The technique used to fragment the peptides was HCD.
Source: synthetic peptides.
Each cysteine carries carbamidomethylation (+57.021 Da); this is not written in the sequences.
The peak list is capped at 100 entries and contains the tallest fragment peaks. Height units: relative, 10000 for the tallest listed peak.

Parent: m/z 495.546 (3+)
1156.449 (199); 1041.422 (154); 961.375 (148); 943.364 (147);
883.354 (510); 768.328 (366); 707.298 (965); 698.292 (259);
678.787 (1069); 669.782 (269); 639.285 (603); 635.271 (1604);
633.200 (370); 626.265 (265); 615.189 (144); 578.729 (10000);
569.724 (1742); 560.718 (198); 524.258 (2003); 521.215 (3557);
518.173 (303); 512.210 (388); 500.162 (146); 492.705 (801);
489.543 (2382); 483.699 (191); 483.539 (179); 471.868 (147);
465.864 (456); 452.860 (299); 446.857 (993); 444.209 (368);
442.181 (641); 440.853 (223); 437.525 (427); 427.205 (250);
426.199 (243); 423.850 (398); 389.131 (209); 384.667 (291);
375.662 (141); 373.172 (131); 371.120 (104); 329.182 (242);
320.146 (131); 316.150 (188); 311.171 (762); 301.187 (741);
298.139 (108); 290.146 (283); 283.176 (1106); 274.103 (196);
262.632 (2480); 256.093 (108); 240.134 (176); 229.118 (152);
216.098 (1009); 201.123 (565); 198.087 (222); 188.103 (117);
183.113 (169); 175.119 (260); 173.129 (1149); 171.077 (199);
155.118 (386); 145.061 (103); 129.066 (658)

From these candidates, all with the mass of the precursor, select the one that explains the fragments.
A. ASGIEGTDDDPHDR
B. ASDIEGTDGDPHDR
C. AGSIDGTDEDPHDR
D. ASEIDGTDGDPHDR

Result: C, AGSIDGTDEDPHDR.

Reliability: 0.99
Annotation:
578.729 → y(10)^2
521.215 → y(9)^2
262.632 → y(4)^2
489.543 → p-H2O^3
524.258 → y(4)
569.724 → y(10)-H2O^2
635.271 → y(11)^2
173.129 → internal SI-CO
678.787 → y(12)^2
216.098 → b(3)
707.298 → y(13)^2
492.705 → y(8)^2
311.171 → b(4)-H2O
301.187 → a(4)
129.066 → b(2)
442.181 → y(7)^2
639.285 → y(5)
201.123 → internal SI
883.354 → y(7)
423.850 → y(11)^3
512.210 → y(9)-H2O^2
444.209 → b(5)
768.328 → y(6)
452.860 → y(12)^3
384.667 → y(6)^2
290.146 → y(2)
669.782 → y(12)-H2O^2
626.265 → y(11)-H2O^2
175.119 → y(1)
698.292 → y(13)-H2O^2
427.205 → y(3)
426.199 → b(5)-H2O
329.182 → b(4)
198.087 → b(3)-H2O
389.131 → internal DGTD
1156.449 → y(10)
274.103 → internal DGT
483.699 → y(8)-H2O^2
316.150 → internal SID
183.113 → internal SI-H2O
1041.422 → y(9)
229.118 → internal ID
961.375 → b(10)
471.868 → y(13)^3
943.364 → b(10)-H2O
375.662 → y(6)-H2O^2
373.172 → internal GSID
320.146 → y(5)^2
188.103 → a(3)
256.093 → internal DGT-H2O
298.139 → internal SID-H2O
145.061 → internal GS